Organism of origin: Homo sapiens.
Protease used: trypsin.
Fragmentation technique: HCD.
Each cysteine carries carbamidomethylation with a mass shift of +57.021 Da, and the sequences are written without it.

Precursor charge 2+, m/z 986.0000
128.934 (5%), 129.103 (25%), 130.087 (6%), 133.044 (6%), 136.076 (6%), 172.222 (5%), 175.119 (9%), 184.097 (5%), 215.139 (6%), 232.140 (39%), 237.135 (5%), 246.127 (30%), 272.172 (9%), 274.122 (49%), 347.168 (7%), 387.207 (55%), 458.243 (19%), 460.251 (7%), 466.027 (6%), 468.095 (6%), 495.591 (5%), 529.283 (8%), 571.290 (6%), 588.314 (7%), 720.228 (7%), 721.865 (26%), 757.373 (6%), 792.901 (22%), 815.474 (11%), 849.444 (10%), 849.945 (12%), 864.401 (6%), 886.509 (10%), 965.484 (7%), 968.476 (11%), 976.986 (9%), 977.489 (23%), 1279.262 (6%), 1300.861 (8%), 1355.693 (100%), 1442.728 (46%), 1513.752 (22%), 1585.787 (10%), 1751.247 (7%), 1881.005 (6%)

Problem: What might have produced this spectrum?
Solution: CLLAASPENEAGGLKLDGR
P(correct): 0.99

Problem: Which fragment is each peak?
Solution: 133.044 [a1], 175.119 [y1], 232.140 [y2], 246.127 [a2], 274.122 [b2], 347.168 [y3], 387.207 [b3], 458.243 [b4], 460.251 [y4], 529.283 [b5], 721.865 [y14²⁺], 792.901 [y16²⁺], 815.474 [y8], 849.444 [y17²⁺], 849.945 [y17²⁺+i], 886.509 [y9], 977.489 [prec-NH3²⁺], 1355.693 [y13], 1442.728 [y14], 1513.752 [y15]